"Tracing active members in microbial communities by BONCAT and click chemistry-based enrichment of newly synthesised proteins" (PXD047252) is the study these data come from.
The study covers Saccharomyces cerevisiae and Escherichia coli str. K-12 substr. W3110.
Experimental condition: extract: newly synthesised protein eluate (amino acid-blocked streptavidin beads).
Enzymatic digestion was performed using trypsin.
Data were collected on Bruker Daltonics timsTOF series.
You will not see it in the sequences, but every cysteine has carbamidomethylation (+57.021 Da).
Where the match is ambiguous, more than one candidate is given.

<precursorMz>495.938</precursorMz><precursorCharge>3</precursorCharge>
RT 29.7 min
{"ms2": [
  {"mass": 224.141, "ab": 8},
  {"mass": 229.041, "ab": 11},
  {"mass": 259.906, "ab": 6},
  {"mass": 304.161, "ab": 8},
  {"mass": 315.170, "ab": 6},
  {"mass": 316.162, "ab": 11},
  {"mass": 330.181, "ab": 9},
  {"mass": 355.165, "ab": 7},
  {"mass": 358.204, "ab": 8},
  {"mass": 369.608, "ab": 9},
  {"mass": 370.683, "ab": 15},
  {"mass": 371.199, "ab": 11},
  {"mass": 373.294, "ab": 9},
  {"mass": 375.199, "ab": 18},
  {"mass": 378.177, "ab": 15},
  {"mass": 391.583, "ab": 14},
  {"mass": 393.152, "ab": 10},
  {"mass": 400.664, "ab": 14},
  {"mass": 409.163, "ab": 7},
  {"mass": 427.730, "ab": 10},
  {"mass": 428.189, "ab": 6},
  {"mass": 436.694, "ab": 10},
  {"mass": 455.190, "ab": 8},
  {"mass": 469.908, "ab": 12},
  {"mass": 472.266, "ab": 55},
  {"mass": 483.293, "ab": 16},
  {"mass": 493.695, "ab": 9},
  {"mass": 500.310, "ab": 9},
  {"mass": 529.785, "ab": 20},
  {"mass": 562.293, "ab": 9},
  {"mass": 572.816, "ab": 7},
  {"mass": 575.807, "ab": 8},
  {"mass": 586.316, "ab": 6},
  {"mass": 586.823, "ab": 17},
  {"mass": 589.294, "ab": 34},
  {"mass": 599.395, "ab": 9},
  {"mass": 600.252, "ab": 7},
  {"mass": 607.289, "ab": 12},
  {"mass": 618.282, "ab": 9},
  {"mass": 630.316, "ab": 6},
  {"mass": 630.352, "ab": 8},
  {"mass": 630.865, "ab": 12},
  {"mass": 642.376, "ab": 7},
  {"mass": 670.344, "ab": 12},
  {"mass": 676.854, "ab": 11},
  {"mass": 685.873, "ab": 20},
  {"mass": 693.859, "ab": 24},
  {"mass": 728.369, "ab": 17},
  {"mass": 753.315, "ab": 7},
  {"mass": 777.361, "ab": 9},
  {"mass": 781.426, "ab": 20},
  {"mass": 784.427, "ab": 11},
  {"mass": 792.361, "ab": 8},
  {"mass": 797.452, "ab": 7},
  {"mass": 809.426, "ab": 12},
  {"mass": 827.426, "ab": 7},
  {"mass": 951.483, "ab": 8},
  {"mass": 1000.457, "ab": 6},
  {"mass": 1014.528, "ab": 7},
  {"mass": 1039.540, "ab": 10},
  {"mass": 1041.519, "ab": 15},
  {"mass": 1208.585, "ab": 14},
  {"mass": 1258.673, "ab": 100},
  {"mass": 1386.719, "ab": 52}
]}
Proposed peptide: VQSLDVVRVDAER
Assignment confidence: 0.99
Competing matches: nothing close
Modifications: none
Bonds covered: 8 of 12
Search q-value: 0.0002
Specificity: one end was not made by the enzyme
Assigned peaks:
| m/z | ion |
|---|---|
| 304.161 | y2 |
| 315.170 | b3 |
| 375.199 | y3 |
| 472.266 | y8 2+ |
| 529.785 | y9 2+ |
| 586.316 | y10 2+ |
| 589.294 | y5 |
| 693.859 | y12 2+ |
| 728.369 | y6-NH3 |
| 827.426 | y7-NH3 |
| 1041.519 | y9-NH3 |
| 1258.673 | y11 |
| 1386.719 | y12 |